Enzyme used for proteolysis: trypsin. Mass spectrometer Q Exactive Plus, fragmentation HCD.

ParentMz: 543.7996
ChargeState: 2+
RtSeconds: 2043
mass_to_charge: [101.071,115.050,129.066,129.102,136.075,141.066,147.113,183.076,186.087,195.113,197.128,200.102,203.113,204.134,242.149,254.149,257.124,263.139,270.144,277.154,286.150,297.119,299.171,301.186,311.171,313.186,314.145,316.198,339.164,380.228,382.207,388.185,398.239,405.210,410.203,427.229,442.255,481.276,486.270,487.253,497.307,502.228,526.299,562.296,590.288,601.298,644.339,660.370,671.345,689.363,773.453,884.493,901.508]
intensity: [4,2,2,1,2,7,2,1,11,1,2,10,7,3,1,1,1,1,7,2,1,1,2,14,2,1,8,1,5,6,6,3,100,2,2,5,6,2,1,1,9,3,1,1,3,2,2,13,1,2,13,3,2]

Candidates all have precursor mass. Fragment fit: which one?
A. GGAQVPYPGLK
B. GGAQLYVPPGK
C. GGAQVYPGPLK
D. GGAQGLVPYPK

The peptide is GGAQLYVPPGK (B).

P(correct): 99%
Interpreted peaks:
101.07: imm(Q)
115.05: b2+
129.07: internal GA
129.10: y1-H2O+
136.08: imm(Y)
147.11: y1+
186.09: b3+
195.11: internal PP
197.13: internal VP
200.10: internal AQ
204.13: y2+
242.15: internal QL
257.12: internal GAQ
263.14: internal YV
277.15: internal LY
286.15: a4+
297.12: b4-NH3+
301.19: y3+
313.19: internal AQL
314.15: b4+
380.23: y4-H2O+
398.24: y4+
405.21: internal QLY
410.20: b5-NH3+
427.23: b5+
497.31: y5+
562.30: a6+
590.29: b6+
660.37: y6+
671.35: b7-H2O+
689.36: b7+
773.45: y7+
884.49: y8-NH3+
901.51: y8+